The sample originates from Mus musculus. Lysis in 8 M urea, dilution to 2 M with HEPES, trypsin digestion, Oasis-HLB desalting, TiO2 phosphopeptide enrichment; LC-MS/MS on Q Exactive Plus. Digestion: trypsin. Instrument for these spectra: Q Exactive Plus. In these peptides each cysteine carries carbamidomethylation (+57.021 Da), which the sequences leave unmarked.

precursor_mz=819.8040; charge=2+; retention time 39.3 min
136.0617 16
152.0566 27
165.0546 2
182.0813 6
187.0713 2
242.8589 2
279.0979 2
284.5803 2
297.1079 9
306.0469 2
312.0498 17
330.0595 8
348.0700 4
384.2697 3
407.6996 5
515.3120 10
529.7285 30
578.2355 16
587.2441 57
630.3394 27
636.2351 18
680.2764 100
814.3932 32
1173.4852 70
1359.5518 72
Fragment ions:
| m/z | ion |
|---|---|
| 182.0813 | y1 |
| 297.1079 | y2 |
| 384.2697 | b3 |
| 515.3120 | b4 |
| 630.3394 | b5 |
| 636.2351 | b10++ |
| 279.0979 | y2-H2O |
| 814.3932 | b7-H3PO4 |
| 407.6996 | b7-H3PO4++ |
| 529.7285 | b9-H3PO4++ |
| 1173.4852 | b10-H3PO4 |
| 587.2441 | b10-H3PO4++ |
| 1359.5518 | b12-H3PO4 |
| 680.2764 | b12-H3PO4++ |
| 187.0713 | int. DA |
Shortlist:
1) RKVMDS(ph)DEDDADY (prob. 0.99)
Modifications: phosphorylation on S6; Chemical formula: C62H96N17O31PS; Explained intensity: 82%; Backbone bonds with an ion: 6 of 12; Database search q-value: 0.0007; From protein: Programmed cell death protein 5 (Pdcd5, P56812); Observed mass: 1637.593 Da